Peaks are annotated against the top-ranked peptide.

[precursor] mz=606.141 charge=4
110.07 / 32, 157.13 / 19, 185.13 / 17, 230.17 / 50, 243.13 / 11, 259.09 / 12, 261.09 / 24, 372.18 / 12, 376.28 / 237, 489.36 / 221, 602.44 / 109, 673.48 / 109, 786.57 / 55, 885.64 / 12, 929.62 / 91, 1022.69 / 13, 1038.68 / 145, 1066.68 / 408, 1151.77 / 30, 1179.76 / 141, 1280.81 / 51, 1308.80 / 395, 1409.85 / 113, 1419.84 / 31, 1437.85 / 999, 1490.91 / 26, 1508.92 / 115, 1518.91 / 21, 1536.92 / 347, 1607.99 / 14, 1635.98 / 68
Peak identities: {"1437.85": "b9", "1066.68": "b6", "1308.80": "b8", "1536.92": "b10", "376.28": "y1", "489.36": "y2", "1038.68": "a6", "1179.76": "b7", "1508.92": "a10", "1409.85": "a9", "602.44": "y3", "673.48": "y4", "929.62": "b5", "1635.98": "b11", "786.57": "y5", "1280.81": "a8", "230.17": "cleaved tag", "110.07": "Imm-H", "1419.84": "b9-H2O", "1151.77": "a7", "1518.91": "b10-H2O", "157.13": "int. AL-CO", "185.13": "int. AL", "1607.99": "a11", "885.64": "y6", "372.18": "int. LEE", "259.09": "int. EE", "243.13": "int. LE"}
Call: (tmt)-K(tmt)ALTGHLEEVVLALLK(tmt) (almost certain, 99%)
Modifications: a TMT 6/10/11-plex tag on the N-terminus, a TMT 6/10/11-plex tag on K1 and a TMT 6/10/11-plex tag on K16; Elemental formula: C104[13C]12H200N23[15N]3O28; Matched intensity: 98%; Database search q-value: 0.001; Protein match: Annexin A1 (ANXA1, P04083); Organism: Homo sapiens; Neutral mass: 2420.535 Da; Residues whose order the peaks leave open: K1-G5

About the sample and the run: Source species: Homo sapiens. Conditions of this sample: material: esophageal biopsy; multiplexed: Barrett's esophagus, paired adjacent normal and non-Barrett's control biopsies. The protein sample was treated with trypsin for digestion. The spectra were recorded on Q Exactive HF-X. Processing: isotope clusters collapsed and converted to charge 1; other peaks left as measured.